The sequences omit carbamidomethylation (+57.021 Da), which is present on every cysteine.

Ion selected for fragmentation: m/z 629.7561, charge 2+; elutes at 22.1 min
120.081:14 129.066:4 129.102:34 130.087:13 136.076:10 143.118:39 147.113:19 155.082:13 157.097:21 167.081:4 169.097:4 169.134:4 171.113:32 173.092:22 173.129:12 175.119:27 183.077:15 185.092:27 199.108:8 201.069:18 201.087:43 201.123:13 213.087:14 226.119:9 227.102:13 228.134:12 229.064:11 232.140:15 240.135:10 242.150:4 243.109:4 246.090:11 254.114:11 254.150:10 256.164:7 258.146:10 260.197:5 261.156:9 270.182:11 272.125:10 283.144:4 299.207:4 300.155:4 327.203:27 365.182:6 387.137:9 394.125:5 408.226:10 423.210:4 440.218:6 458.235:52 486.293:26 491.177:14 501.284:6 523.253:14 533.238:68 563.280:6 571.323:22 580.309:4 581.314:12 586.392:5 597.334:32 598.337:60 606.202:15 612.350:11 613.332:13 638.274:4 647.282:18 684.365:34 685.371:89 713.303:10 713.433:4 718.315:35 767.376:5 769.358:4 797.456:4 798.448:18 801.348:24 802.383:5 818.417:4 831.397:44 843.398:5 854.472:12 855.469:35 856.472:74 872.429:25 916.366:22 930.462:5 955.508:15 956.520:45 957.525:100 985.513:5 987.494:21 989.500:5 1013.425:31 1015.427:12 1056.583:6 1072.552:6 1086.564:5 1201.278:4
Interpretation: MNPDYDDFNK [0.90]
Elemental formula: C54H75N13O20S
Monoisotopic mass: 1257.4972 Da
Error: +0.4 ppm
Bond coverage: 8 of 9
Organism: Apis mellifera
Observed mass: 1257.498 Da
Residues whose order the peaks leave open: M1-N2
Peak identities:
129.102,y_1-H2O
1013.425,y_8
801.348,y_6
916.366,y_7
147.113,y_1
120.081,immonium F
523.253,y_4
130.087,y_1-NH3
246.090,b_2
229.064,b_2-NH3
408.226,y_3
136.076,immonium Y
261.156,y_2
638.274,y_5

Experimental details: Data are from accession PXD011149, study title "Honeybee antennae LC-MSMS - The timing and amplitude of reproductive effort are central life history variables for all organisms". The sample derives from Apis mellifera. The protease used was trypsin. The measurements were made on Q Exactive.